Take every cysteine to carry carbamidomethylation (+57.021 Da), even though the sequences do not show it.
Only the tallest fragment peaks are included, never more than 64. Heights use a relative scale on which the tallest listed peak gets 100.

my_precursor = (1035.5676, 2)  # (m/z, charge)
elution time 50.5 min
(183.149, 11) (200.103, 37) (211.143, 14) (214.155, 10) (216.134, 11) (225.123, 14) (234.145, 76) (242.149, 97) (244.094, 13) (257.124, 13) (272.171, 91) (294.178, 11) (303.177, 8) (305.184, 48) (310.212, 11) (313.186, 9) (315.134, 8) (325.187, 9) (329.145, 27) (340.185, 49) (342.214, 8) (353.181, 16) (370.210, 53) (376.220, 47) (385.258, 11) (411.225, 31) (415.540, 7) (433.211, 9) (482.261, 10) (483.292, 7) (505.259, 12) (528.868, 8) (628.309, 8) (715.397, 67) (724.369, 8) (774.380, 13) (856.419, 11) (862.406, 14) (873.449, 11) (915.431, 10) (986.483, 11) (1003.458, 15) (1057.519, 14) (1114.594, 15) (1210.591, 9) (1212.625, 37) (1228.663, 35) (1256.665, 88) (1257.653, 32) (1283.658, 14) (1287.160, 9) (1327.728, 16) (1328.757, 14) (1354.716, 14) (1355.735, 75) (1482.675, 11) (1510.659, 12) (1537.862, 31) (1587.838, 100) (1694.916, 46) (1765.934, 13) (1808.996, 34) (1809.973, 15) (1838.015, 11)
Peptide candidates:
1) IQAGLPVYREEVPLEAASK 0.99
Modifications: none | Chemical formula: C93H152N24O29 | Bond coverage: 11 of 18 | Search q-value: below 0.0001 | Residues whose order the peaks leave open: I1-Q2, P6-Y8, R9-E11, P13-L14, S18-K19
Peak identities: LP-CO internal 183.149, QA internal 200.103, LP internal 211.143, a2 214.155, y2-H2O 216.134, b2-NH3 225.123, y2 234.145, b2 242.149, QAG internal 257.124, y3 305.184, LPV internal 310.212, b3 313.186, PLE internal 340.185, a4 342.214, b4-NH3 353.181, b4 370.210, y4 376.220, PLEA internal 411.225, PLEAA internal 482.261, b5 483.292, y5 505.259, y7 715.397, PVYREE internal 774.380, y11 1228.663, b11 1256.665, b12 1355.735, y14 1587.838, b15 1694.916, b16 1765.934

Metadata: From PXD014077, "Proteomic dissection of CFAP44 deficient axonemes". The sample originates from Leishmania mexicana MHOM/GT/2001/U1103. Recorded for this sample: strain: MHOM/GT/2001/U1103 Cas9 T7; material: flagellar skeletons (axonemes) of promastigotes; genotype: parental (Cas9 T7); extract: detergent- and salt-insoluble flagellar skeleton fraction. Proteins were proteolysed with trypsin. Recorded with HCD fragmentation (instrument: Q Exactive).